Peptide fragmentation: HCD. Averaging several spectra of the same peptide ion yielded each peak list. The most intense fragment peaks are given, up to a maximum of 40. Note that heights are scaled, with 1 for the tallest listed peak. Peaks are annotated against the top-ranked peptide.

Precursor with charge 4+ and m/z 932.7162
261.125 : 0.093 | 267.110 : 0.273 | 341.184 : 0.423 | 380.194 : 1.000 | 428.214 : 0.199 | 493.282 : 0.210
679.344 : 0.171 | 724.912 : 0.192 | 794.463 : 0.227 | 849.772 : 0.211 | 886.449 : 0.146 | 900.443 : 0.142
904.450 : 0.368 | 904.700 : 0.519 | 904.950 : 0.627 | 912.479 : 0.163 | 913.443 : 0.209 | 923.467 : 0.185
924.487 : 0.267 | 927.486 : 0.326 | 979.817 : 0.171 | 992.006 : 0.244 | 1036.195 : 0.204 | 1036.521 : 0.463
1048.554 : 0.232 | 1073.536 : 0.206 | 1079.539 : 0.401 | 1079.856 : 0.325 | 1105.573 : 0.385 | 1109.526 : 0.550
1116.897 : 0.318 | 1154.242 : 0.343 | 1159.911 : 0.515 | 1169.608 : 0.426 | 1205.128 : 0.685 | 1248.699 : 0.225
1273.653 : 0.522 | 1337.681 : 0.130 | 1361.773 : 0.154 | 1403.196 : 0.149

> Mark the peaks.
380.194 -> b3; 1205.128 -> y20++; 904.950 -> y30++++ 13C2; 1273.653 -> y21++; 904.700 -> y30++++ 13C; 1159.911 -> y29+++; 1036.521 -> y26+++ 13C; 1169.608 -> y19++; 1105.573 -> y18++; 904.450 -> y30++++; 927.486 -> y15++; 1116.897 -> y28+++; 267.110 -> internal HE; 992.006 -> y16++; 1048.554 -> y17++; 794.463 -> y6; 493.282 -> b4; 1036.195 -> y26+++; 724.912 -> y12++; 923.467 -> b8; 679.344 -> b6; 1403.196 -> y23++; 1337.681 -> y22++

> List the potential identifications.
IHELEGLMMQHAQNLEFEEAAQIRDQLHQLR
Chance of being right: 99%